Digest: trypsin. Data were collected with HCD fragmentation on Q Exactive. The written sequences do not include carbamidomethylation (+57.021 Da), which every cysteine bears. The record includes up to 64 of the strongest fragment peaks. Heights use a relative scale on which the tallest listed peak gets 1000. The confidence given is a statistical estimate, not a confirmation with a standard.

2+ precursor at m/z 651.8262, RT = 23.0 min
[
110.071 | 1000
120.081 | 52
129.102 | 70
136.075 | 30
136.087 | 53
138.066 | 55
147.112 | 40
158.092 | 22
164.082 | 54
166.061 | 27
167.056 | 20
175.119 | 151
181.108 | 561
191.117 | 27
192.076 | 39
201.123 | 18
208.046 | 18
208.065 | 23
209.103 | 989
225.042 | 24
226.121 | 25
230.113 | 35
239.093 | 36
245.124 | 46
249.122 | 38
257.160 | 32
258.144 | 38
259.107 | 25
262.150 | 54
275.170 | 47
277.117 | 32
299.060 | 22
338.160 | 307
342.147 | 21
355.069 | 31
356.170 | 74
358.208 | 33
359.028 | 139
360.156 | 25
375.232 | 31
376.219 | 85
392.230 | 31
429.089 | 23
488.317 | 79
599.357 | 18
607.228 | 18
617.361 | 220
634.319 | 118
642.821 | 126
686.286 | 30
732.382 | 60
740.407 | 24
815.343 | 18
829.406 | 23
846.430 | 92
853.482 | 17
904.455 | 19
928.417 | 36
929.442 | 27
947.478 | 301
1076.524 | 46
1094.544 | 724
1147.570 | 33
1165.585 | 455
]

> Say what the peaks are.
mz,ion
175.119,y1 +R
262.150,y2 +S
375.232,y3 +I
488.317,y4 +L
617.361,y5 +E
732.382,y6 +D
846.430,y7 +N
947.478,y8 +T
1094.544,y9 +F
1165.585,y10 +A
209.103,b2 +HA
356.170,b3 +F
686.286,b6 +TND
928.417,b8 +EL
158.092,y1-NH3
245.124,y2-NH3
358.208,y3-NH3
599.357,y5-H2O
829.406,y7-NH3
1076.524,y9-H2O
1147.570,y10-H2O
338.160,b3-H2O
181.108,a2
642.821,prec-H2O++
201.123,internal-IS
249.122,internal-FT
110.071,imm. H
120.081,imm. F

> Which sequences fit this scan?
HAFTNDELISR (firm, 99%)